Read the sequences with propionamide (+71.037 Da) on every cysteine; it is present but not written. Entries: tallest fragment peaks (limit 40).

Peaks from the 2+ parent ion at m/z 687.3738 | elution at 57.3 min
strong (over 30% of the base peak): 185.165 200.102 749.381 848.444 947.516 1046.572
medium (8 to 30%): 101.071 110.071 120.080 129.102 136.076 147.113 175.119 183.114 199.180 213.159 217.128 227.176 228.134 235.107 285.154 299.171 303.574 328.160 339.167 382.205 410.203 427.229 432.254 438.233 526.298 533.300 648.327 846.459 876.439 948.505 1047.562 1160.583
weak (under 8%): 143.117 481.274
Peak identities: y1 = 175.119, y5 = 533.300, y6 = 648.327, y7 = 749.381, y8 = 848.444, y9 = 947.516, y10 = 1046.572, b3 = 200.102, b4 = 328.160, b5 = 427.229, b6 = 526.298, b5-NH3 = 410.203, a2 = 101.071, int. QV = 228.134, int. AQV = 299.171
Possible peptides:
#1 GAAQVVVTDLSASR (0.99)
Mods: none; Calculated mass: 1372.7310 Da; Share of listed intensity explained: 56%; Bond coverage: 8 of 13; Protein match: Sorbitol dehydrogenase (SORD, Q58D31); Residues: 195-208; Organism: Bos taurus; Precursor neutral mass: 1372.733 Da

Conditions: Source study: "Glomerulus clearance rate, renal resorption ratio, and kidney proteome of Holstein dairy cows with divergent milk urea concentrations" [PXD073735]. This one is from Bos taurus. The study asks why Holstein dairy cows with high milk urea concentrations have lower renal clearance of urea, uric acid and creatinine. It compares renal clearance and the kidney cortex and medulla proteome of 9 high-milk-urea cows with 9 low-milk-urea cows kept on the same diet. Sample details: strain: German Holstein; material: kidney cortex and medulla; medium: total mixed ration, 15% crude protein. Digest: trypsin. The mass spectrometer was Q Exactive HF.